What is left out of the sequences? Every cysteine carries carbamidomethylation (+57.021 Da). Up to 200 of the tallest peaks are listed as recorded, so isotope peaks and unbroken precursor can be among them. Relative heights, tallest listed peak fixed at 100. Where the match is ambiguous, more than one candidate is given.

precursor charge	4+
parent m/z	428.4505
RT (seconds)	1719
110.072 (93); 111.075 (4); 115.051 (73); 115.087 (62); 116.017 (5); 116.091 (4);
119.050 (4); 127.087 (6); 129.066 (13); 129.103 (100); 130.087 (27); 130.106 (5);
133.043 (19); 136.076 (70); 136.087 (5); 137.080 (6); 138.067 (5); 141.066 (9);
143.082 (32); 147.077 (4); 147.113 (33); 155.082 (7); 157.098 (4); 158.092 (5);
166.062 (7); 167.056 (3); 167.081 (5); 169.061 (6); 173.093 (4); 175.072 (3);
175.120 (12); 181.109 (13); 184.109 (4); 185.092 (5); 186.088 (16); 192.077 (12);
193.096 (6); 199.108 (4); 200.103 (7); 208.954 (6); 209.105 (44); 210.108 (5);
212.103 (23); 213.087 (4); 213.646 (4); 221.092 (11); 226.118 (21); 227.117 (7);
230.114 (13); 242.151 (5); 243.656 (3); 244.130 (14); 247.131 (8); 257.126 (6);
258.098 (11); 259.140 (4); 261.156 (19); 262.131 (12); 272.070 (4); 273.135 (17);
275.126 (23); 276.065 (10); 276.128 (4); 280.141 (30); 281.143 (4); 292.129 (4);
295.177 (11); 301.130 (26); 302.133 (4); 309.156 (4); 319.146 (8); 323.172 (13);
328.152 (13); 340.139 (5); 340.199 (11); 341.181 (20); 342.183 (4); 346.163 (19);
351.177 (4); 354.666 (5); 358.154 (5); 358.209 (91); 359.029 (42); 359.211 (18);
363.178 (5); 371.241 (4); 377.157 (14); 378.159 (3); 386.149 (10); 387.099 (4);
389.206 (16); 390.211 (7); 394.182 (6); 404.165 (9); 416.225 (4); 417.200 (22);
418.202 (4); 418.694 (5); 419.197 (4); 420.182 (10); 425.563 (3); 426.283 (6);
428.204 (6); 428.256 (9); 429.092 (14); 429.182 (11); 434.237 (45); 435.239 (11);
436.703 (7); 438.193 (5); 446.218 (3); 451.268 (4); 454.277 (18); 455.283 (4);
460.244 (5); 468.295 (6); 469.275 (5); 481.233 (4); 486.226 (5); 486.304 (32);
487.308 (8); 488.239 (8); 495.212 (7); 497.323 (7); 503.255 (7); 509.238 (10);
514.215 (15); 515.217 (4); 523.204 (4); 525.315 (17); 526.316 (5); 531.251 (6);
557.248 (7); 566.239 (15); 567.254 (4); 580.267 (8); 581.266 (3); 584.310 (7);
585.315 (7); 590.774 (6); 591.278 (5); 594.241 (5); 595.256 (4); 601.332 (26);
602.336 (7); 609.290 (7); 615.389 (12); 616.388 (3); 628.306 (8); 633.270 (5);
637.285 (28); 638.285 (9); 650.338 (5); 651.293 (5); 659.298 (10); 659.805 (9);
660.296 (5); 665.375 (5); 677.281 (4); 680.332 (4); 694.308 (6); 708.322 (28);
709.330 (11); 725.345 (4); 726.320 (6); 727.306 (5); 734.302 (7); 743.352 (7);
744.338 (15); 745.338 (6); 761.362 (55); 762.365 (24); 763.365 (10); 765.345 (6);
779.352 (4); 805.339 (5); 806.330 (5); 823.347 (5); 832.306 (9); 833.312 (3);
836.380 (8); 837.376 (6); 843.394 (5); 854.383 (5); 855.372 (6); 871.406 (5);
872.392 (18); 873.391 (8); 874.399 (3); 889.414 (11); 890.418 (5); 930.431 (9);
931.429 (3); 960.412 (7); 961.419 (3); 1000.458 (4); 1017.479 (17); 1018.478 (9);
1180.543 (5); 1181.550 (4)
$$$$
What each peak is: 147.113 is y1 +K, 261.156 is y2 +N, 358.209 is y3 +P, 486.304 is y4 +K, 243.656 is y4++, 601.332 is y5 +D, 761.362 is y6 +C, 889.414 is y7 +Q, 1017.479 is y9 +GA, 509.238 is y9++, 1180.543 is y10 +Y, 590.774 is y10++, 659.298 is y11++ +H, 115.051 is b1 +[Carbamyl]-A, 186.088 is b2 +A, 257.126 is b3 +A, 394.182 is b4 +H, 531.251 is b5 +H, 694.308 is b6 +Y, 129.103 is y1-H2O, 130.087 is y1-NH3, 244.130 is y2-NH3, 340.199 is y3-H2O, 341.181 is y3-NH3, 468.295 is y4-H2O, 469.275 is y4-NH3, 584.310 is y5-NH3, 743.352 is y6-H2O, 744.338 is y6-NH3, 871.406 is y7-H2O, 872.392 is y7-NH3, 436.703 is y7-NH3++, 1000.458 is y9-NH3, 158.092 is a2, 280.141 is internal-AAH, 292.129 is internal-YGA, 346.163 is internal-AHH, 358.154 is internal-HYG, 417.200 is internal-AAHH, 438.193 is internal-HHY, 495.212 is internal-HHYG, 110.072 is immonium H, 133.043 is immonium C(cam), 136.076 is immonium Y, 111.075 is immonium H isotope, 130.106 is y1-H2O isotope, 137.080 is immonium Y isotope, 281.143 is internal-AAH isotope, 342.183 is y3-NH3 isotope, 359.211 is y3 isotope, 418.202 is internal-AAHH isotope, 487.308 is y4 isotope, 591.278 is y10++ isotope, 602.336 is y5 isotope, 659.805 is y11++ isotope, 745.338 is y6-NH3 isotope, 762.365 is y6 isotope, 763.365 is y6 2nd isotope, 873.391 is y7-NH3 isotope, 874.399 is y7-NH3 2nd isotope, 890.418 is y7 isotope, 1018.478 is y9 isotope, 1181.550 is y10 isotope
Sequence: [Carbamyl]-AAAHHYGAQCDKPNK
Confidence in the match: almost certain
Mods: carbamylation on the N-terminus | Chemical formula: C71H107N25O23S | Theoretical neutral mass: 1709.7692 Da | Share of listed intensity explained: 47% | Cleavages seen: 13 of 14 | Protein's organism: Homo sapiens | Measured neutral mass: 1709.773 Da | Order taken from the database: G7-A8
Another precursor seems to contribute: SRPLATGPSSQSHQEK/4 at m/z 428.22, with 454.277 is b4, 525.315 is b5, 628.306 is y5, 843.394 is y7, 930.431 is y8

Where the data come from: Source species: Homo sapiens. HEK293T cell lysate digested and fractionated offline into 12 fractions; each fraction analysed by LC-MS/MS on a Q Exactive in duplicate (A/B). Conditions of this sample: strain: HEK293T; material: cells; method: Q Exactive, data-dependent MS/MS. The peptides come from proteins digested with trypsin. Fragmented by HCD.